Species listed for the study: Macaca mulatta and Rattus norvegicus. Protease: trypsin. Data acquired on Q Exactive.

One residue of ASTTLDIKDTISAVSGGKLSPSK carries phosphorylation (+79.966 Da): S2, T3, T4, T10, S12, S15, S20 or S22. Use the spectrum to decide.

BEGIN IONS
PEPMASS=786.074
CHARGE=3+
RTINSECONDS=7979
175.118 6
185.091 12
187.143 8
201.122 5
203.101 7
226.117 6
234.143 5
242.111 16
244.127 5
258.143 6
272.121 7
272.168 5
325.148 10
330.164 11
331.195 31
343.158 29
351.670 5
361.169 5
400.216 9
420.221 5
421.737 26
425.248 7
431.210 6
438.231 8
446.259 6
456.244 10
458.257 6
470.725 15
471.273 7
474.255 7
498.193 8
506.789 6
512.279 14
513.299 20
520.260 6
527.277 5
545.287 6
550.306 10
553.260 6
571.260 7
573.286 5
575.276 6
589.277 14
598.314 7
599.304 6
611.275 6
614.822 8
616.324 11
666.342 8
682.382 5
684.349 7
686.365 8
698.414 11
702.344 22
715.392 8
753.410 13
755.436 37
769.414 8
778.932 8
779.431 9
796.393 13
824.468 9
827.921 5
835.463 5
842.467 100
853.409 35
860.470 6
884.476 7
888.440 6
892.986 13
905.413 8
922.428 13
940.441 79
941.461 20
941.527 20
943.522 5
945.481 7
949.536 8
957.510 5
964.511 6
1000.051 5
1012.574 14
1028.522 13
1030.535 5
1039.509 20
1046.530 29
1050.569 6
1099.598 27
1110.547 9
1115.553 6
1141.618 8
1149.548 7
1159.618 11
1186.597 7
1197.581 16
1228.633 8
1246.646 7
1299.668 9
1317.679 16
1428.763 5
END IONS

S20 fits y2 at 234.143 and y3 at 331.195; the alternative, S22, fails to. Agreement with y4 at 498.193, y7 at 796.393 and y8 at 853.409 is found for S20 but not for S15. Take y8 at 853.409, y9 at 940.441 and y10 at 1039.509: this evidence fits S20 and not S12. The location is S20: ASTTLDIKDTISAVSGGKLS[+79.9663]PSK.

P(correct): 0.99
Fragment matches: 185.091 -> internal PS, 201.122 -> internal IS, 203.101 -> internal TT, 234.143 -> y2, 242.111 -> b3-H2O, 244.127 -> internal KD, 258.143 -> internal SAV, 330.164 -> internal TLD, 331.195 -> y3, 343.158 -> b4-H2O, 361.169 -> b4, 400.216 -> y4-H3PO4, 421.737 -> y9-H3PO4 2+, 431.210 -> internal TTLD, 446.259 -> a5, 456.244 -> b5-H2O, 458.257 -> internal IKDT, 470.725 -> y9 2+, 471.273 -> y10-H3PO4 2+, 474.255 -> b5, 498.193 -> y4, 506.789 -> y11-H3PO4 2+, 513.299 -> y5-H3PO4, 520.260 -> y10 2+, 550.306 -> y12-H3PO4 2+, 571.260 -> b6-H2O, 589.277 -> b6, 611.275 -> y5, 614.822 -> b12-H2O 2+, 684.349 -> b7-H2O, 698.414 -> y7-H3PO4, 753.410 -> precursor-H3PO4 3+, 755.436 -> y8-H3PO4, 778.932 -> y16-H3PO4 2+, 779.431 -> y16-H3PO4 2+ isotope, 796.393 -> y7, 827.921 -> y16 2+, 835.463 -> y17-H3PO4 2+, 842.467 -> y9-H3PO4, 853.409 -> y8, 892.986 -> y18-H3PO4 2+, 922.428 -> y9-H2O, 940.441 -> y9, 941.527 -> y10-H3PO4, 945.481 -> b9, 949.536 -> y19-H3PO4 2+, 964.511 -> b20-H3PO4 2+, 1000.051 -> y20-H3PO4 2+, 1012.574 -> y11-H3PO4, 1028.522 -> b10-H2O, 1039.509 -> y10, 1046.530 -> b10, 1050.569 -> y21-H3PO4 2+, 1099.598 -> y12-H3PO4, 1110.547 -> y11, 1159.618 -> b11, 1197.581 -> y12, 1228.633 -> b12-H2O, 1246.646 -> b12, 1299.668 -> b13-H2O, 1317.679 -> b13, 1428.763 -> y15-H3PO4